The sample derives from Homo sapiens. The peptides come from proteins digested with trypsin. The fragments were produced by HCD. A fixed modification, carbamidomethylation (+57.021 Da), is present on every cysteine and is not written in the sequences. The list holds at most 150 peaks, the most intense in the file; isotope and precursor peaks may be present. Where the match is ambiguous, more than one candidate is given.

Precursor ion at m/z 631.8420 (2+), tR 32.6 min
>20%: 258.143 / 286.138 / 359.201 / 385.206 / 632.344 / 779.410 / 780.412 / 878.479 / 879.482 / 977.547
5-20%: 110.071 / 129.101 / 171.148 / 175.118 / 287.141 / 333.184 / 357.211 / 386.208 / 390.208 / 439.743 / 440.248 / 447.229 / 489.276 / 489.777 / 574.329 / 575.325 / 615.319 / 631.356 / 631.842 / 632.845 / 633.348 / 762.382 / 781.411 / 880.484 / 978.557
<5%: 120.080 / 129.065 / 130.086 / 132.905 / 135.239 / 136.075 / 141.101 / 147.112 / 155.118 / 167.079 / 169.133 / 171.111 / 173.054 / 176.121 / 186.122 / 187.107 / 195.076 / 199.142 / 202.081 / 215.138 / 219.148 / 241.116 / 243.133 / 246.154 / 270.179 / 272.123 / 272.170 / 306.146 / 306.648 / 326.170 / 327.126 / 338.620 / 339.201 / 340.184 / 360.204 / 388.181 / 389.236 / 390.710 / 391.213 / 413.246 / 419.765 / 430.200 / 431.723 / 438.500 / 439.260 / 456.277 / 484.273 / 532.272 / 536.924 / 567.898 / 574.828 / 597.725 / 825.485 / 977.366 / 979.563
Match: DGLVVFGKNSAR
Probability correct: 99%
PTMs: none
Formula: C55H91N17O17
Precursor error: -6.7 ppm
Explained intensity: 75%
Bond coverage: 10 of 11
Source protein: Secernin-1 (SCRN1, Q12765)
Residues: 19-30
Precursor neutral mass: 1261.669 Da
Interpreted peaks: 779.410 is y7+, 286.138 is b3+, 878.479 is y8+, 780.412 is y7+ 13C, 879.482 is y8+ 13C, 385.206 is b4+, 258.143 is a3+, 977.547 is y9+, 390.208 is y7++, 175.118 is y1+, 447.229 is y4+, 631.842 is prec++, 489.276 is y9++, 439.743 is y8++, 287.141 is b3+ 13C, 978.557 is y9+ 13C, 575.325 is y5+, 440.248 is y8++ 13C, 357.211 is a4+, 762.382 is y7-NH3+, 781.411 is y7+ 13C2, 880.484 is y8+ 13C2, 171.148 is VV-CO internal, 386.208 is b4+ 13C, 574.329 is y11++, 489.777 is y9++ 13C, 333.184 is y3+, 615.319 is y6-NH3+, 270.179 is GLV internal, 484.273 is b5+, 456.277 is a5+, 574.828 is y11++ 13C, 430.200 is y4-NH3+, 390.710 is y7++ 13C, 120.080 is imm(F), 173.054 is b2+, 186.122 is GK internal, 979.563 is y9+ 13C2, 391.213 is y7++ 13C2, 246.154 is y2+, 176.121 is y1+ 13C, 199.142 is VV internal, 202.081 is NS internal, 171.111 is GL internal